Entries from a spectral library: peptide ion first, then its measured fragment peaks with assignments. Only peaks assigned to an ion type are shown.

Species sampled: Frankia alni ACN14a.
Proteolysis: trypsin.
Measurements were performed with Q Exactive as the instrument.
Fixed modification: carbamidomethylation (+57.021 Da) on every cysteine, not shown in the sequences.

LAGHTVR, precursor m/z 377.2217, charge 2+
86.0971   10000 <immonium L/I>
110.0719   3113 <immonium H>
157.1338   4970 <a2>
175.1187   5893 <y1>
185.1288   2340 <b2>
195.0877   982 <internal GH>
247.6460   1130 <y4-H2O++>
256.6524   4793 <y4++>
276.1573   2687 <y5-H2O++>
285.1615   4723 <y5++>
311.6731   707 <y6-H2O++>
320.6797   7393 <y6++>
375.2360   3490 <y3>
569.3140   4703 <y5>
640.3532   2142 <y6>
Chance of being right: 99%